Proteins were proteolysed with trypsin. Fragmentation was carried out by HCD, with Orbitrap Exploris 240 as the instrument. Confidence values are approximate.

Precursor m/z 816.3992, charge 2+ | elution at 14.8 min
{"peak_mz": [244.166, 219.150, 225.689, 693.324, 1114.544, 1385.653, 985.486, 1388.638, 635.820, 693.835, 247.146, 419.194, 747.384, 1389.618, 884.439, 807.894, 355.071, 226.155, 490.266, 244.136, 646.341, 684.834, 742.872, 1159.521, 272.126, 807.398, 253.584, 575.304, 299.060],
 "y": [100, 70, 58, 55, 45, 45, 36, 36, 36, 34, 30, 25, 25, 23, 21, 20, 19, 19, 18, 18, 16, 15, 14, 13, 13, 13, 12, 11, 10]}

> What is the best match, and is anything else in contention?
  FVDGVETHTATTEPK	0.99

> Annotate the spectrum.
219.150 (a2), 226.155 (y2-18), 244.166 (y2), 247.146 (b2), 272.126 (int VDG), 419.194 (b4), 575.304 (y5), 635.820 (y12^2), 646.341 (y6), 693.324 (y13^2), 742.872 (y14^2), 747.384 (y7), 807.398 (prec-18^2), 807.894 (prec-17^2), 884.439 (y8), 985.486 (y9), 1114.544 (y10), 1385.653 (y13), 1388.638 (b13)

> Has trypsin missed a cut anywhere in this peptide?
None present.

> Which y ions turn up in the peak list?
y2, y5, y6, y7, y8, y9, y10, y12, y13 and y14.

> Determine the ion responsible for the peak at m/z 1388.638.
m/z 1388.638 = b13; the first 13 residues (FVDGVETHTATTE), charge 1+.

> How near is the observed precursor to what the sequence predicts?
The deviation from the calculated m/z of 816.3992 is 0.0 ppm.